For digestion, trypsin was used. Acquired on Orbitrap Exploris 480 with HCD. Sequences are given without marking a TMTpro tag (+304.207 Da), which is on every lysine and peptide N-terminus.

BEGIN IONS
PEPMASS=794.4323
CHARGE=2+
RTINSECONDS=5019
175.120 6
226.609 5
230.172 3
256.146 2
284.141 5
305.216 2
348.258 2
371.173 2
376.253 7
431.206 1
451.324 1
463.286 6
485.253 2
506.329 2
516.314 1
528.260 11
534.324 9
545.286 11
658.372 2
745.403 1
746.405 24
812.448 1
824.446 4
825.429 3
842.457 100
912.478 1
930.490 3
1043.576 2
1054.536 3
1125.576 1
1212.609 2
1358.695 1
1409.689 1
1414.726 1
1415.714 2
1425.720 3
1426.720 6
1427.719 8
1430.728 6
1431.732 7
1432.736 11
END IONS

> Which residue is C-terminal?
Arginine, R.

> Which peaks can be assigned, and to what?
175.120 -> y1, 256.146 -> int(PW-CO), 284.141 -> int(PW), 305.216 -> intact tag, 348.258 -> a1, 371.173 -> int(PWS), 376.253 -> b1, 431.206 -> y3-NH3, 463.286 -> b2, 506.329 -> a3, 516.314 -> b3-H2O, 528.260 -> y4-NH3, 534.324 -> b3, 545.286 -> y4, 658.372 -> y5, 745.403 -> y6, 746.405 -> b5, 824.446 -> y7-H2O, 825.429 -> y7-NH3, 842.457 -> y7, 912.478 -> b7-H2O, 930.490 -> b7, 1043.576 -> b8, 1054.536 -> y9, 1125.576 -> y10, 1212.609 -> y11

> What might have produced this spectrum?
ASAPDPSIPWSR, probability 99%